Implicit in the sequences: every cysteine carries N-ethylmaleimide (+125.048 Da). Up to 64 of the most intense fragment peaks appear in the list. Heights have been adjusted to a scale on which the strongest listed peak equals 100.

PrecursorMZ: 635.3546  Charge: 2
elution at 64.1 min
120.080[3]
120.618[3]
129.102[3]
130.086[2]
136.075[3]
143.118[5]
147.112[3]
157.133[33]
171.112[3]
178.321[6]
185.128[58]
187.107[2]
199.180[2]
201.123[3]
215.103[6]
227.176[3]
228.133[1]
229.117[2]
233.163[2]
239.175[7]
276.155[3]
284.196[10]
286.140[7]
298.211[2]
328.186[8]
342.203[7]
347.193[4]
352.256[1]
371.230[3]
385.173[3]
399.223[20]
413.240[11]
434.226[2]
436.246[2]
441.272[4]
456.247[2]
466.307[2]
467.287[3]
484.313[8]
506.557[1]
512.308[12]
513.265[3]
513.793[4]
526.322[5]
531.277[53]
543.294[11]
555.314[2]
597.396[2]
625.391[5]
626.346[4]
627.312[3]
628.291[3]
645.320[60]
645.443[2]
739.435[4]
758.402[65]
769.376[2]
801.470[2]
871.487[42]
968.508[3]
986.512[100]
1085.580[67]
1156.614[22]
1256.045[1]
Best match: LAVDLLNPSAEK (confident)
Mods: none; Elemental formula: C56H96N14O19; Calculated monoisotopic mass: 1268.6976 Da; Error: -2.3 ppm; Explained intensity: 92%; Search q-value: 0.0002; Peptide ends: one end was not made by the enzyme
Peak labels: 147.112 y1, 276.155 y2, 347.193 y3, 434.226 y4, 531.277 y5, 645.320 y6, 758.402 y7, 871.487 y8, 436.246 y8^2+, 986.512 y9, 1085.580 y10, 543.294 y10^2+, 1156.614 y11, 185.128 b2, 284.196 b3, 399.223 b4, 512.308 b5, 625.391 b6, 739.435 b7, 129.102 y1-H2O, 130.086 y1-NH3, 513.265 y5-H2O, 627.312 y6-H2O, 628.291 y6-NH3, 968.508 y9-H2O, 157.133 a2, 371.230 a4, 484.313 a5, 597.396 a6, 626.346 precursor-H2O^2+, 143.118 internal AV-CO, 171.112 internal AV, 187.107 internal VD-CO, 199.180 internal LL-CO, 201.123 internal DL-CO, 215.103 internal VD, 227.176 internal LL, 228.133 internal LN, 229.117 internal DL, 286.140 internal AVD, 328.186 internal VDL, 342.203 internal DLL, 385.173 internal PSAE, 441.272 internal VDLL, 456.247 internal DLLN

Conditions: Species in the dataset: Yarrowia lipolytica and Rhodotorula toruloides. The sample: strain: IFO0880; material: cells; method: label-free data-dependent acquisition, Orbitrap Fusion Lumos. Digestion was done with trypsin. Ions fragmented via HCD.